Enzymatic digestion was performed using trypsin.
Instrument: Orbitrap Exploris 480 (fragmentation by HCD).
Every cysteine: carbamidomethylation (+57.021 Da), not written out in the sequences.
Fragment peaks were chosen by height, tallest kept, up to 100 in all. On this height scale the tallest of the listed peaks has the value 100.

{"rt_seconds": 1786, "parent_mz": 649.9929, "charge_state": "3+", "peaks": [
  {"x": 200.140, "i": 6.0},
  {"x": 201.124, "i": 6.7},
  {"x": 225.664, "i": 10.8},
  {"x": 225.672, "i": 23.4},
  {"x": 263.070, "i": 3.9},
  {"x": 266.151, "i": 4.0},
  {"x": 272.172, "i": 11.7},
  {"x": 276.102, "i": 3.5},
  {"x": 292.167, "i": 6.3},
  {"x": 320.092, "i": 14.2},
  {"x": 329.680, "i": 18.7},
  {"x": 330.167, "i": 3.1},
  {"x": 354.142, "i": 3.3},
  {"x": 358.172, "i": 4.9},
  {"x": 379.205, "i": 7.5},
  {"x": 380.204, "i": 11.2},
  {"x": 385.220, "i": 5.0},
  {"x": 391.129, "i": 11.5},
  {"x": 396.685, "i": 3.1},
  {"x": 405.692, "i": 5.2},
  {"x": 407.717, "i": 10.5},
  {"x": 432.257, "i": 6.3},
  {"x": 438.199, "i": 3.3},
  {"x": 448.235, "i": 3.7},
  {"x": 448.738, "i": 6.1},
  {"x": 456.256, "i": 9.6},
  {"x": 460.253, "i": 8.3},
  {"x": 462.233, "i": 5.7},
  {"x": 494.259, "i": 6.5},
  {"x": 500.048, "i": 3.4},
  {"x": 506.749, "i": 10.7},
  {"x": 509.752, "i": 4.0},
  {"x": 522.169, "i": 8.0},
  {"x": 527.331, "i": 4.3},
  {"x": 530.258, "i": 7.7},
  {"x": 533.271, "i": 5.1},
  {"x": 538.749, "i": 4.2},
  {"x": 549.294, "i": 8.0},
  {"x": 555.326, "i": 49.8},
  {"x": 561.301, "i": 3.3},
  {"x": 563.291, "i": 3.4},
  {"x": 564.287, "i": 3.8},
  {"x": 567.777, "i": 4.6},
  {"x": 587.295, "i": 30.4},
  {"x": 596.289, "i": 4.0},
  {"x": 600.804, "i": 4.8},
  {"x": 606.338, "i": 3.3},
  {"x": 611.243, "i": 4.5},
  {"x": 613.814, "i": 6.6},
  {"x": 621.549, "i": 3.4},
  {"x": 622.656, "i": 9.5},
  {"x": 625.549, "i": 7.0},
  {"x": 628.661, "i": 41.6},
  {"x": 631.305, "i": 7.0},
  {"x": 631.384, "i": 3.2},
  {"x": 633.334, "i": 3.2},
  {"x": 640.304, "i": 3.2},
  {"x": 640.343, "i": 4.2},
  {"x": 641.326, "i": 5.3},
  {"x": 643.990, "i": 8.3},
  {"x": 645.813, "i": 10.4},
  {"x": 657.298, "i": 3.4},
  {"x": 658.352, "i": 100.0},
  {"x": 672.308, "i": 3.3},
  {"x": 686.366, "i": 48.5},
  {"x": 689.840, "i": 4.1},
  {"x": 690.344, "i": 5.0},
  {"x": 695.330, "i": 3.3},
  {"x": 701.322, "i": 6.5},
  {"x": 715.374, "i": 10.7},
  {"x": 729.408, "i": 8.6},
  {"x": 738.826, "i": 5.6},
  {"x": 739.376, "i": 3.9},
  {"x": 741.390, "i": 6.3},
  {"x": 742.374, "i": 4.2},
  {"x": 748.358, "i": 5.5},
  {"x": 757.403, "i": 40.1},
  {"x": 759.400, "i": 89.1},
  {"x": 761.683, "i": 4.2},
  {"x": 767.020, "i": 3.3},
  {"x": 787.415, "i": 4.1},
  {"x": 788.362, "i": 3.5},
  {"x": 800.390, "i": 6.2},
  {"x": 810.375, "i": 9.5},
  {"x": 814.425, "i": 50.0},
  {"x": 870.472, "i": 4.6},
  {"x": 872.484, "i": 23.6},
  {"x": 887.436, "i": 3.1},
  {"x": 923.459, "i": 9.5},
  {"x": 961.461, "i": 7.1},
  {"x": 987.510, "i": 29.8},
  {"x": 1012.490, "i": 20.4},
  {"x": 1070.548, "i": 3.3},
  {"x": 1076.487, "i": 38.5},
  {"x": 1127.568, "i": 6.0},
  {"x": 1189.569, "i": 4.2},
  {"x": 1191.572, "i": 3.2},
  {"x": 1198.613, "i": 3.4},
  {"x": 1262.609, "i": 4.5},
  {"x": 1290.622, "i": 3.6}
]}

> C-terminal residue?
The residue is lysine (K).

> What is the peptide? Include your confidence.
RVEAVMAGM(ox)DITPEREK
Certainty: secure, 99%

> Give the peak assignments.
263.070 = M(ox)D internal, 276.102 = AGM(ox) internal, 320.092 = GM(ox)D internal, 329.680 = y_5 2+, 330.167 = DIT internal, 379.205 = b_7 2+, 380.204 = y_6 2+, 385.220 = b_3, 391.129 = AGM(ox)D internal, 407.717 = b_8 2+, 432.257 = y_3, 456.256 = b_4, 494.259 = y_8 2+, 527.331 = a_5, 538.749 = b_10 2+, 555.326 = b_5, 561.301 = y_4, 564.287 = y_10-CH4SO 2+, 567.777 = y_9 2+, 596.289 = y_10 2+, 628.661 = p-CH4SO 3+, 640.343 = y_5-H2O, 641.326 = y_5-NH3, 643.990 = p-H2O 3+, 645.813 = b_12 2+, 658.352 = y_5, 686.366 = b_6, 729.408 = a_7, 741.390 = y_6-H2O, 742.374 = y_6-NH3, 757.403 = b_7, 759.400 = y_6, 814.425 = b_8, 872.484 = y_7, 887.436 = y_16-H2O 2+, 961.461 = b_9, 987.510 = y_8, 1012.490 = b_10-CH4SO, 1070.548 = y_9-CH4SO, 1076.487 = b_10, 1127.568 = y_10-CH4SO, 1189.569 = b_11, 1191.572 = y_10, 1198.613 = y_11-CH4SO, 1262.609 = y_11, 1290.622 = b_12

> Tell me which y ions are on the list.
y3, y4, y5, y6, y7, y8, y9, y10 and y11.